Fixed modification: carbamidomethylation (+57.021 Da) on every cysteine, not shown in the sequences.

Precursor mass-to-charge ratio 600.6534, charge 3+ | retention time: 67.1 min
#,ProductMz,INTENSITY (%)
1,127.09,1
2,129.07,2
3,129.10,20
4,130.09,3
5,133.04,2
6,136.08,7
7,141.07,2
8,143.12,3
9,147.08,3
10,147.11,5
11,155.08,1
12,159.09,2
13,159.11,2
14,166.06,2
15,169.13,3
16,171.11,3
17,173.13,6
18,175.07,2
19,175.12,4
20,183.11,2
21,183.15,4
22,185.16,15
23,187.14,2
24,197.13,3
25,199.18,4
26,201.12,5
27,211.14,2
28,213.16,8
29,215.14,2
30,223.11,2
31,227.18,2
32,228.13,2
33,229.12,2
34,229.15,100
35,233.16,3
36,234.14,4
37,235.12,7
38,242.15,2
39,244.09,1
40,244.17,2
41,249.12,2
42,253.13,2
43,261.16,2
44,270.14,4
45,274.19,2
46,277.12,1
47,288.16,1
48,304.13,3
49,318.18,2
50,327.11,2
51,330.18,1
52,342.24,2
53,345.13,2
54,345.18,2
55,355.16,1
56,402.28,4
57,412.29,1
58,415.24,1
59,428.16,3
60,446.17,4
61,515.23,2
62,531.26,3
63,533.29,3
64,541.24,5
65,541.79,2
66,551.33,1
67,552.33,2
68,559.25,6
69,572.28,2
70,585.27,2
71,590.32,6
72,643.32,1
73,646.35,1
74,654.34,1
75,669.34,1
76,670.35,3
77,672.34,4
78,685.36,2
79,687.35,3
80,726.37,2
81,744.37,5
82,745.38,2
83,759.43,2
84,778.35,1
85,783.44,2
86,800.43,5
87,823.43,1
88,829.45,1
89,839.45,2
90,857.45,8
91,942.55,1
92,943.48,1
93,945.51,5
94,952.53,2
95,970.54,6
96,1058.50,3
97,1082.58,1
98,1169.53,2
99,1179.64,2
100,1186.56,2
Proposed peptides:
- SSFLSVPHWIEDVRK, 0.90
Elemental formula: C83H126N22O23 | Intensity explained: 16% | Backbone bonds with an ion: 8 of 14 | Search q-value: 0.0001 | Taxon: Homo sapiens | Order not shown by the fragments: F3-V6, E11-D12, V13-R14
Fragment assignments: [(129.10, "y1-H2O"), (130.09, "y1-NH3"), (147.08, "a2"), (147.11, "y1"), (159.09, "immonium W"), (175.07, "b2"), (304.13, "b3-H2O"), (402.28, "y3"), (541.79, "y8²⁺"), (590.32, "y9²⁺"), (646.35, "y5"), (759.43, "y6"), (945.51, "y7"), (1082.58, "y8"), (1179.64, "y9")]

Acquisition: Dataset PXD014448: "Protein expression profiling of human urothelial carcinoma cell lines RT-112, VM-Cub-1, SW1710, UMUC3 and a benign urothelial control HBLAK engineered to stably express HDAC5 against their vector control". The origin of the sample is Homo sapiens. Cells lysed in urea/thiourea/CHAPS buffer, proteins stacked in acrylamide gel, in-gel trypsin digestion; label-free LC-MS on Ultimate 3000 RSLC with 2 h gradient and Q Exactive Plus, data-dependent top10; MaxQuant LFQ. The sample: strain: RT-112; material: cultured cells; genotype: HDAC5 overexpression (lentiviral); health: urothelial carcinoma; medium: DMEM GlutaMAX with 10% fetal calf serum. The digesting enzyme was trypsin. These are HCD spectra.